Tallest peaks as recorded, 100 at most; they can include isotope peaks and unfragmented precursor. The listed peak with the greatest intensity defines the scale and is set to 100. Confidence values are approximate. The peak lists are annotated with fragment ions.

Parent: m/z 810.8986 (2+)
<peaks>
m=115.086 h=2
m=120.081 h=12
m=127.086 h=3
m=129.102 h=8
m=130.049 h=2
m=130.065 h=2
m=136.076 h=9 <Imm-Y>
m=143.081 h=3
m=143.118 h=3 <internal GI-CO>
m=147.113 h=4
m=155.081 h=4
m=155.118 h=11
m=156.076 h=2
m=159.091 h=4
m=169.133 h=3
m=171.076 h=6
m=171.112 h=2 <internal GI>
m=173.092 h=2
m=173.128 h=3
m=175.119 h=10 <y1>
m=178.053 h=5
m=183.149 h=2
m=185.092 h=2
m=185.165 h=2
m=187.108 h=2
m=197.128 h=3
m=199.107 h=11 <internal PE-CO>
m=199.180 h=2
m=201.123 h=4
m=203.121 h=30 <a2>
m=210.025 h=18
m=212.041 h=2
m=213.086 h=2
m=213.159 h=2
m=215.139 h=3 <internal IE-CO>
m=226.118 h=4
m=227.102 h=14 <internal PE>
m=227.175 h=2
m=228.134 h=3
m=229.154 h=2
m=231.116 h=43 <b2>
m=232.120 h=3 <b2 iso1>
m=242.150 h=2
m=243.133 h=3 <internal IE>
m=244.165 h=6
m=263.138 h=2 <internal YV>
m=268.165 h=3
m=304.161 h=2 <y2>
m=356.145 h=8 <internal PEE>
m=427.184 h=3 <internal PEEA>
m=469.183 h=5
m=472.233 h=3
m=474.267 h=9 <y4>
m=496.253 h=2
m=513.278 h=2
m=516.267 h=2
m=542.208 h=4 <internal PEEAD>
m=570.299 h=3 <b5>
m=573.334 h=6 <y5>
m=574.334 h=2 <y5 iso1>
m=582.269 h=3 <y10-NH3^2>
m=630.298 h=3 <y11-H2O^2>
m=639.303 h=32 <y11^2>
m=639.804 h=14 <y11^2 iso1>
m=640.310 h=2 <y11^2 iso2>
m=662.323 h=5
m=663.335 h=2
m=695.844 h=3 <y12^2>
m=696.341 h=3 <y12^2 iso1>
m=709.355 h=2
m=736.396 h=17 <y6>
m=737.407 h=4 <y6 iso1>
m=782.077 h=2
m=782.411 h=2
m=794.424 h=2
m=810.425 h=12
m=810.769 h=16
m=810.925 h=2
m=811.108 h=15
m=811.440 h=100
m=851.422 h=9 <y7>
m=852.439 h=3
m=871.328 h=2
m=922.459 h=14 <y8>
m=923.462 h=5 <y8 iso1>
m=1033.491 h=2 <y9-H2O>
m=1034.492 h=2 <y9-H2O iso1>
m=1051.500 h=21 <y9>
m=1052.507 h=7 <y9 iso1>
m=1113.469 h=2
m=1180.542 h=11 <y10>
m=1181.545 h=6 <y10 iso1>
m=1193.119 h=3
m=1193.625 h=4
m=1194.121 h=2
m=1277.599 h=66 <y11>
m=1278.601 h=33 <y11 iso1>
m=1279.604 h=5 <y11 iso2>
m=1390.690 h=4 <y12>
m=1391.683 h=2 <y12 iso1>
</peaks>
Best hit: VMIPEEADYVGIER
P(correct): 0.99
Mods: none | Chemical formula: C71H113N17O24S | Calculated mass: 1619.7865 Da | Precursor error: -2.4 ppm | Share of listed intensity explained: 57% | Species: Homo sapiens | Order taken from the database: V1-M2, G11-I12

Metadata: Derived from Homo sapiens. Experimental condition: material: lung tissue; clinical group: adjacent non-malignant lung tissue; method: nanoLC-MS/MS, Q Exactive Plus, data-dependent, label-free. These are HCD spectra.